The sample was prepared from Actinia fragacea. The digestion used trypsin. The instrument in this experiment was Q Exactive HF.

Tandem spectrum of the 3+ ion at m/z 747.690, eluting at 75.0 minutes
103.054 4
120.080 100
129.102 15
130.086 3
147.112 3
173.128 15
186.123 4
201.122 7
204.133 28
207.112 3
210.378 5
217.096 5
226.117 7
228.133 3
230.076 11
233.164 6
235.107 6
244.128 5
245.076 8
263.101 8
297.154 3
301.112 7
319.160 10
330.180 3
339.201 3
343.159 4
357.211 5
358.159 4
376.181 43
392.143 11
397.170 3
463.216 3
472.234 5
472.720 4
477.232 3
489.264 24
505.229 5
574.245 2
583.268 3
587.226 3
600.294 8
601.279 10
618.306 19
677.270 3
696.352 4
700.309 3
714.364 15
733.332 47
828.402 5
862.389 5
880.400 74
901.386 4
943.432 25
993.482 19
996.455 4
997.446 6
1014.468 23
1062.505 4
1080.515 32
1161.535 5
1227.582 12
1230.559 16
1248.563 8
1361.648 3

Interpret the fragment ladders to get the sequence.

Since the precursor at m/z 747.690 has charge 3+, its neutral mass is 2240.048 Da.

With water plus a proton (19.018) as the starting point, the y ladder from the C-terminus reads:
y1 147.112: +128.094 = K
y2 204.133: +57.021 = G
y3 319.160: +115.027 = D
y4 376.181: +57.021 = G
y5 489.264: +113.083 = L/I
y6 618.306: +129.042 = E
y7 733.332: +115.026 = D
y8 880.400: +147.068 = F
y9 993.482: +113.082 = L/I
y10 1080.515: +87.033 = S
y11 1227.582: +147.067 = F
Taking the last y ion from MH+ leaves 1013.47 = an unread stretch

Reading the b ions from the N-terminus, with a proton (1.007) as the start:
b2 244.128: +243.121 = possibly D + K, or G + W, or R + S (order not shown)
b3 357.211: +113.083 = L/I
b4 472.234: +115.023 = D
b5 601.279: +129.045 = E
b6 714.364: +113.085 = L/I
b7 828.402: +114.038 = N
b8 943.432: +115.030 = D
b9 1014.468: +71.036 = A
b10 1161.535: +147.067 = F
b11 1248.563: +87.028 = S
b12 1361.648: +113.085 = L/I

That gives {243.121}LDELNDAFSLFDELGDGK; these steps do not settle the rest. I and L are not distinguished.

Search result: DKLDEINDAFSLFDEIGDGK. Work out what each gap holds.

- DK: calculated 243.122, observed 243.121
Calculated mass 2240.048 Da; observed 2240.048 Da.

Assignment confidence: secure, 99%
Ion assignments: y1 +K 147.112; y2 +G 204.133; y3 +D 319.160; y4 +G 376.181; y5 +I 489.264; y6 +E 618.306; y7 +D 733.332; y8 +F 880.400; y9 +L 993.482; y10 +S 1080.515; y11 +F 1227.582; b2 +DK 244.128; b3 +L 357.211; b4 +D 472.234; b5 +E 601.279; b6 +I 714.364; b7 +N 828.402; b8 +D 943.432; b9 +A 1014.468; b10 +F 1161.535; b11 +S 1248.563; b12 +L 1361.648; y1-H2O 129.102; y1-NH3 130.086; y2-H2O 186.123; y6-H2O 600.294; y8-H2O 862.389; y10-H2O 1062.505; b2-H2O 226.117; b3-H2O 339.201; b5-H2O 583.268; b6-H2O 696.352; b8-H2O++ 463.216; b9-H2O 996.455; b9-NH3 997.446; b11-H2O 1230.559; internal SL-CO 173.128; internal SL 201.122; internal FS-CO 207.112; internal FS-H2O 217.096; internal IN 228.133; internal ND 230.076; internal FS 235.107; internal DE 245.076; internal FD 263.101; internal NDA 301.112; internal IND 343.159; internal LDE 358.159; internal FDE 392.143; internal LFDE 505.229; immonium F 120.080